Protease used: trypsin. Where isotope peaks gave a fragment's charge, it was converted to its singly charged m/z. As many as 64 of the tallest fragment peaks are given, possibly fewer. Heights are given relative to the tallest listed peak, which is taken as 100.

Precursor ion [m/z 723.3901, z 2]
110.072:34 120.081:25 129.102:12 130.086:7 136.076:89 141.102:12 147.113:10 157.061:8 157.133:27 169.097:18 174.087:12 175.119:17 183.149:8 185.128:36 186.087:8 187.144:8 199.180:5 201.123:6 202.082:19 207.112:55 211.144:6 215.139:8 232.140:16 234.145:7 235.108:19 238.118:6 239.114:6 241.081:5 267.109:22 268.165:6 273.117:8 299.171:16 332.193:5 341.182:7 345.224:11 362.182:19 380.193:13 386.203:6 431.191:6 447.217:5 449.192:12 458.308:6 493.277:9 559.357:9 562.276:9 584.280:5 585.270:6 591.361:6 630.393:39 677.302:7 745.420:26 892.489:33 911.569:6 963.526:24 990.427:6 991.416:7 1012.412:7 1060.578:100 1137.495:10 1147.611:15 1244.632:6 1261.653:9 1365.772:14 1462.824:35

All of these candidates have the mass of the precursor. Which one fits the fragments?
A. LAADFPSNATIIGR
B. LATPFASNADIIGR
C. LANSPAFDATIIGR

LANSPAFDATIIGR, labeled C. Tally of matched b and y ions: 8 for A, 6 for B and 15 for C.

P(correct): 0.99
Ions assigned: 175.12 (y1); 232.14 (y2); 345.22 (y3); 458.31 (y4); 559.36 (y5); 630.39 (y6); 745.42 (y7); 892.49 (y8); 963.53 (y9); 1060.58 (y10); 1147.61 (y11); 1261.65 (y12); 185.13 (b2); 299.17 (b3); 386.20 (b4); 1244.63 (y12-NH3); 157.13 (a2); 141.10 (int. PA-CO); 169.10 (int. PA); 174.09 (int. NS-CO); 186.09 (int. AN); 187.14 (int. TI-CO); 202.08 (int. NS); 215.14 (int. TI); 273.12 (int. ANS); 431.19 (int. PAFD); 120.08 (imm F)